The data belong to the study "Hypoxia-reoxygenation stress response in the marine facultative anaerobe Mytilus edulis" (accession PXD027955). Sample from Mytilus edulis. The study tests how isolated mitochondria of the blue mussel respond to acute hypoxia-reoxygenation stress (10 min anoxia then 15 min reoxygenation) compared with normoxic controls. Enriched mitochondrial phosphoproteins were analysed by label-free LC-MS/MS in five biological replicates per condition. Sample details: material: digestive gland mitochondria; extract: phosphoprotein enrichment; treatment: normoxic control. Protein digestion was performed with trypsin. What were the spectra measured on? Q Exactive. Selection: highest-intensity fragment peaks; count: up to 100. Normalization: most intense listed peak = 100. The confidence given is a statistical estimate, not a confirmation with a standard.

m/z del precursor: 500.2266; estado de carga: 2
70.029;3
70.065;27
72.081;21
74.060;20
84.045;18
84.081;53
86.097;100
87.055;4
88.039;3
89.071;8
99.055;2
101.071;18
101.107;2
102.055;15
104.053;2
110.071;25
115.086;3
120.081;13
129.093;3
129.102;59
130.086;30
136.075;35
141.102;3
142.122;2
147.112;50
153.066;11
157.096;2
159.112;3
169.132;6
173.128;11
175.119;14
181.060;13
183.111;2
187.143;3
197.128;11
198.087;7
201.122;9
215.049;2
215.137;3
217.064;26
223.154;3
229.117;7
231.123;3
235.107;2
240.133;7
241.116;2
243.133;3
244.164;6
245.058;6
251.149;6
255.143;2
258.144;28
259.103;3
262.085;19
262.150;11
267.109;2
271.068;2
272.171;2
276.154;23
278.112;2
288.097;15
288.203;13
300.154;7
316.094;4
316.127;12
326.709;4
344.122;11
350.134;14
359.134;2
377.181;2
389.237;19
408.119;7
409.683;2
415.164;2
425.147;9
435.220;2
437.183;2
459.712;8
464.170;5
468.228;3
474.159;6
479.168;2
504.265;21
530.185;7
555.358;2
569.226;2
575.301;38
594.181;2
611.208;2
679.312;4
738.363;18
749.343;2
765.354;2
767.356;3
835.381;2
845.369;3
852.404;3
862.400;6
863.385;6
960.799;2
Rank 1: M(+15.99)NYADIEK 99%
Formula: C42H66N10O16S | Error: +0.7 ppm | Backbone bonds with an ion: 7 of 7 | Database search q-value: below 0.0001 | Taxon: Mytilus edulis | Precursor neutral mass: 998.439 Da | Residues the ladder does not order: none
Peak annotations:
- y1, 147.112
- y2, 276.154
- y3, 389.237
- y4, 504.265
- y5, 575.301
- y6, 738.363
- y7, 852.404
- b2, 262.085
- b3, 425.147
- b5, 611.208
- y1-H2O, 129.102
- y1-NH3, 130.086
- y2-H2O, 258.144
- y7-NH3, 835.381
- b2-CH4SO, 198.087
- b2-NH3, 245.058
- b3-NH3, 408.119
- b5-NH3, 594.181
- prec-CH4SO²⁺, 468.228
- int(ADI), 300.154
- int(YAD), 350.134
- Imm-E-H2O, 84.045
- Imm-K-NH3, 84.081
- Imm-L/I, 86.097
- Imm-N, 87.055
- Imm-D, 88.039
- Imm-K, 101.107
- Imm-E, 102.055
- Imm-M, 104.053
- Imm-Y, 136.075